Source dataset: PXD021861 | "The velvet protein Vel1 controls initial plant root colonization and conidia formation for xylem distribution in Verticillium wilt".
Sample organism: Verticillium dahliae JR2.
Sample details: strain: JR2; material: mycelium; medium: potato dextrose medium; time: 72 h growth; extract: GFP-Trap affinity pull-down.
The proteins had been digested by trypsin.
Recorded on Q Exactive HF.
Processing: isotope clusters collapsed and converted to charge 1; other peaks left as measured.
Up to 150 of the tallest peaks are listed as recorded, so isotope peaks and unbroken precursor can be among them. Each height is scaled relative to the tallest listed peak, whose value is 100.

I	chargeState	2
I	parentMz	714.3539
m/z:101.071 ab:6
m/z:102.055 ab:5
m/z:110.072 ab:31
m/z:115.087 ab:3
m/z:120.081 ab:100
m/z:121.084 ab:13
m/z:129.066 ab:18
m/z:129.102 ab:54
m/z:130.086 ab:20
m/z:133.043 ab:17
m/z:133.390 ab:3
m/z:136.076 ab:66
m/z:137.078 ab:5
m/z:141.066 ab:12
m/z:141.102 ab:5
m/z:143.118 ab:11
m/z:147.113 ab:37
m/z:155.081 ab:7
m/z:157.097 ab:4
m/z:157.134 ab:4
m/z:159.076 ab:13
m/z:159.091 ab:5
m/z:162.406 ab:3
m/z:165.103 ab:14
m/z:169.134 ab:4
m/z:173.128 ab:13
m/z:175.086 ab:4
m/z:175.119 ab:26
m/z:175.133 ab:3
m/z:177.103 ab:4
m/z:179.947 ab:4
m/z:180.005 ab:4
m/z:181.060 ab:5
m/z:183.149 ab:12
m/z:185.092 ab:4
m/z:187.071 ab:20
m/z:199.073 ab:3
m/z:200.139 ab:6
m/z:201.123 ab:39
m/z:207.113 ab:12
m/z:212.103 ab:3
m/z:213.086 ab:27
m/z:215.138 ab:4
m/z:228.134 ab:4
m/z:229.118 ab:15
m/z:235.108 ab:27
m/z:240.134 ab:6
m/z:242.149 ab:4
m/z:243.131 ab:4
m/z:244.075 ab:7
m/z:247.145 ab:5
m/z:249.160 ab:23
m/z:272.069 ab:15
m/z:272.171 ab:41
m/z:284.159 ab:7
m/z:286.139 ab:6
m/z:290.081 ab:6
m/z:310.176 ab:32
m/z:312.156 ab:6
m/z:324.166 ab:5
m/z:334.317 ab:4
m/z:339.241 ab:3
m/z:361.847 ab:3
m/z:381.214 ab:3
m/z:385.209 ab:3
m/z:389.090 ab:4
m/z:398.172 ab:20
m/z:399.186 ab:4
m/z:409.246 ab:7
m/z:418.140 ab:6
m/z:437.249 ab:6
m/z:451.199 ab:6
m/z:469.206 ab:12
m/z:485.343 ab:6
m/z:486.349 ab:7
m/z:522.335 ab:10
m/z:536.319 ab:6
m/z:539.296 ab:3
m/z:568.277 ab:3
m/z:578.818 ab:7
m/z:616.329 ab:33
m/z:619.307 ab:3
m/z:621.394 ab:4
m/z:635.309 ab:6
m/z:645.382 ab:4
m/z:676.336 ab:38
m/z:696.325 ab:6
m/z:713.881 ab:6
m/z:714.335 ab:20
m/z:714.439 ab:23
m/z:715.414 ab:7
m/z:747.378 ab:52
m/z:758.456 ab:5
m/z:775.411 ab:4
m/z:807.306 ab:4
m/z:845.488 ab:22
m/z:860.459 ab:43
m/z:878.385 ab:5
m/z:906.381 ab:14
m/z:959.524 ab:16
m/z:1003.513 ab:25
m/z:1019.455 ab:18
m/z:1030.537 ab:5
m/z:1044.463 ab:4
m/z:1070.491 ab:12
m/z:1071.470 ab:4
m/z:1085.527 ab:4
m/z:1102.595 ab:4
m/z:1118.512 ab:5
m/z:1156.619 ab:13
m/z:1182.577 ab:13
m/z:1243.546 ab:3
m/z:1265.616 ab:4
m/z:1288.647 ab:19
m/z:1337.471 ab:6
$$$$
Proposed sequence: [-17.0265]-QC[+57.0215]PDVSHVLVYK
Match probability: 99%
Bonds covered: 8 of 11; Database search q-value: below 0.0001; Precursor neutral mass: 1426.693 Da; Order not shown by the fragments: Q1-C2, P3-V5
Marked peaks: y1 at 147.113 | y2 at 310.176 | y3 at 409.246 | y4 at 522.335 | y5 at 621.394 | y6 at 758.456 | y7 at 845.488 | y10 at 1156.619 | y10 2+ at 578.818 | b2 at 272.069 | b7 at 807.306 | b8 at 906.381 | b9 at 1019.455 | b10 at 1118.512 | y1-H2O at 129.102 | y1-NH3 at 130.086 | a2 at 244.075 | a8 at 878.385 | internal PDV at 312.156 | internal VSH at 324.166 | internal PDVS at 399.186 | internal SHVL at 437.249 | imm. Q at 101.071 | imm. H at 110.072 | imm. C(cam) at 133.043 | imm. Y at 136.076 | imm. Y isotope at 137.078